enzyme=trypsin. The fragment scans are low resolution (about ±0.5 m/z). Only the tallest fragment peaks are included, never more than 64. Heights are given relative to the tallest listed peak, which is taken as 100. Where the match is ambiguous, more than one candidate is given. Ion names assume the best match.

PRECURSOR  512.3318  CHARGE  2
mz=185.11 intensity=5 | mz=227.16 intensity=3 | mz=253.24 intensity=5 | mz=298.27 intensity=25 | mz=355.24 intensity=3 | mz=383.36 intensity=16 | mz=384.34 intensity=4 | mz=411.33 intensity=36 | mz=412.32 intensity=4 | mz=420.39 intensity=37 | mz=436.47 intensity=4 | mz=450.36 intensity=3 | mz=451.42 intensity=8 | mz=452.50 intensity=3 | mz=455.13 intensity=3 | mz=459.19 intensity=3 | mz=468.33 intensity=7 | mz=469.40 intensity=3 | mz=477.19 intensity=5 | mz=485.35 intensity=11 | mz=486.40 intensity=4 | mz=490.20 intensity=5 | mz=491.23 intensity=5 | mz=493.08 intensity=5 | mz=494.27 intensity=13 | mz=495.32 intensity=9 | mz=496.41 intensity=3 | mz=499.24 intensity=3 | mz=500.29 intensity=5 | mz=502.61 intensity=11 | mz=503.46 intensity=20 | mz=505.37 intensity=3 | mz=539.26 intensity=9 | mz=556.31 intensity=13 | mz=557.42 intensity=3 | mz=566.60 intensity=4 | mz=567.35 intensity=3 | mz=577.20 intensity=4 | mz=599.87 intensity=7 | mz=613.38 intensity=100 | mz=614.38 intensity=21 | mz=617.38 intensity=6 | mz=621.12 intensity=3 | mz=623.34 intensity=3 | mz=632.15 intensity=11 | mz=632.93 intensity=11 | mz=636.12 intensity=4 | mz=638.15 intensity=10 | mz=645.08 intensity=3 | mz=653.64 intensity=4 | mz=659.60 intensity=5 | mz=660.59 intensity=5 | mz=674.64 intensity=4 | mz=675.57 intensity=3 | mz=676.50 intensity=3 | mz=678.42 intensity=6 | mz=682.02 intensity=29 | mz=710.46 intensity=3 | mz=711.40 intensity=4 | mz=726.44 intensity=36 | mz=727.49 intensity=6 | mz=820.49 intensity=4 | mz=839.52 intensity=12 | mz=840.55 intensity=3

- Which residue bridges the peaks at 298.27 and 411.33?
  The spacing comes out at 113.06. That corresponds to leucine or isoleucine (L/I), residue mass 113.08.

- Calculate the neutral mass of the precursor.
  1022.649 Da, found by subtracting 1.00728 from the m/z and multiplying the difference by 2.

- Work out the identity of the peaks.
  y5 (485.35); y6 (556.31); y7 (613.38); y8 (726.44); y9 (839.52); y9(2+) (420.39); b2 (185.11); b3 (298.27); b4 (411.33); b9 (820.49); b5-H2O (450.36); a4 (383.36); b6 or y6-NH3 (539.26); parent-H2O(2+) (503.46); b4 13C (412.32); y5 13C (486.40); y6 13C (557.42); y7 13C (614.38); y8 13C (727.49); y9 13C (840.55)

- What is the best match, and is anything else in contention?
  LAILGAPLAGK (99%)

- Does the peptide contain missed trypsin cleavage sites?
  Count: 0.

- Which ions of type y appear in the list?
  y5, y6, y7, y8 and y9.

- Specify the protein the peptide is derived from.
  DFDF domain-containing protein (A0A8W8J5Z8), residues 432 to 442; the same sequence is also encoded elsewhere (other genes: 1).